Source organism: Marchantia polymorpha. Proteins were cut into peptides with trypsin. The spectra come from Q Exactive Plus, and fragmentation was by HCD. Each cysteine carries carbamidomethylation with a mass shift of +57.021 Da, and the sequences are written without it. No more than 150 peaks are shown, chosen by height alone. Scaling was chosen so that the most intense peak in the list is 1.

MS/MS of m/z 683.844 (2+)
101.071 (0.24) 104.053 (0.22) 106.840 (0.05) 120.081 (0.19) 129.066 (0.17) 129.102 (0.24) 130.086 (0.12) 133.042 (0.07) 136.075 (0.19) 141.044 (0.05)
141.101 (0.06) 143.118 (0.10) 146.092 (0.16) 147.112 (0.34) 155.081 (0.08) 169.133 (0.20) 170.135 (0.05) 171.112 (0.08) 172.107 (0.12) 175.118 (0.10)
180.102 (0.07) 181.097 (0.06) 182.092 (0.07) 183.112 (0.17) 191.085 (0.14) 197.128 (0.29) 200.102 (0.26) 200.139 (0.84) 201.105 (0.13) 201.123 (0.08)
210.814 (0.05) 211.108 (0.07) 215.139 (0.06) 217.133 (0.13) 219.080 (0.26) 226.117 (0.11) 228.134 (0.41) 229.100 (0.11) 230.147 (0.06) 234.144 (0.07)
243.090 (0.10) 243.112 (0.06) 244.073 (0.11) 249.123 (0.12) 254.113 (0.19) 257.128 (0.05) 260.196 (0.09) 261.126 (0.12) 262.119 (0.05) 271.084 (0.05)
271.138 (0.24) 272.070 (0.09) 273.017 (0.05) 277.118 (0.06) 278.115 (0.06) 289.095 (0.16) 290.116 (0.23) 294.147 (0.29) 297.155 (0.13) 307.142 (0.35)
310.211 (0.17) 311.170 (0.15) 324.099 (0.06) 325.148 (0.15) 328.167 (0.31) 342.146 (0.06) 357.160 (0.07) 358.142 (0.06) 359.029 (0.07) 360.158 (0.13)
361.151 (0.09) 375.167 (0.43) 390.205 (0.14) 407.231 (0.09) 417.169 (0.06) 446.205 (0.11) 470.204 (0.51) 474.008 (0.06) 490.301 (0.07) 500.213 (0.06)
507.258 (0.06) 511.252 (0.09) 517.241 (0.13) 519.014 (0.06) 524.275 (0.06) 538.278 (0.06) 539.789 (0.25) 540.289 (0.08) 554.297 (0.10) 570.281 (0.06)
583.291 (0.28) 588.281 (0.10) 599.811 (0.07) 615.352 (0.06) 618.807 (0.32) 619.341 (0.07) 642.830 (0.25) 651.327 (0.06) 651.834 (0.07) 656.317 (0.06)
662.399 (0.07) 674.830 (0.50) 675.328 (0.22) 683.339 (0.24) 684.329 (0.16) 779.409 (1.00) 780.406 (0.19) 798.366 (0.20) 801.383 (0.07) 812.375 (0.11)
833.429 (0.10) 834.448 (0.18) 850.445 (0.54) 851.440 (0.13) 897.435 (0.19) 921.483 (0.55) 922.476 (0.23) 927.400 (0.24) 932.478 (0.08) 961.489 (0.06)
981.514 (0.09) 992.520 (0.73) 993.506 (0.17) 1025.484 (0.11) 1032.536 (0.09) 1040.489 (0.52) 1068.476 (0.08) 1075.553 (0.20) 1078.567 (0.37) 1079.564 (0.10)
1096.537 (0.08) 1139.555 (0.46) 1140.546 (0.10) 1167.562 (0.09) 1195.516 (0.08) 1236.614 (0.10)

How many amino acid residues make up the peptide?
Peptide length = 12 residues.

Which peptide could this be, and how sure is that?
NLM(+15.99)AAAPVIYCK - 0.99

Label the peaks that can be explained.
779.41 is y6+, 200.14 is a2+, 992.52 is y9+, 921.48 is y8+, 850.45 is y7+, 470.20 is y3+, 1139.56 is y10+, 375.17 is b3+, 228.13 is b2+, 307.14 is y2+, 147.11 is y1+, 197.13 is PV internal, 583.29 is y4+, 219.08 is M(+15.99)A internal, 129.10 is y1-H2O+, 290.12 is y2-NH3+, 104.05 is immonium M, 169.13 is PV-CO internal, 1075.55 is y10-CH4SO+, 780.41 is y6+ isotope, 136.08 is immonium Y, 310.21 is PVI internal, 311.17 is b3-CH4SO+, 191.09 is M(+15.99)A-CO internal, 390.21 is y6++, 517.24 is b5+, 130.09 is y1-NH3+, 261.13 is LM(+15.99) internal, 446.21 is b4+, 588.28 is b6+, 361.15 is M(+15.99)AAA internal, 211.11 is b2-NH3+, 133.04 is immonium C(cam), 357.16 is b3-H2O+, 500.21 is b5-NH3+, 324.10 is YC internal, 570.28 is y10++, 538.28 is y10-CH4SO++, 358.14 is b3-NH3+, 170.14 is PV-CO internal isotope

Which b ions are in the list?
b2, b3, b4, b5 and b6.

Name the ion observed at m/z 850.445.
The annotation at m/z 850.445 is y7+, which stands for the last 7 residues (APVIYCK), charge 1+.

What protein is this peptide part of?
Arginine biosynthesis bifunctional protein ArgJ, chloroplastic (AXG93_1502s1210, A0A176WEK2), residues 141 to 152.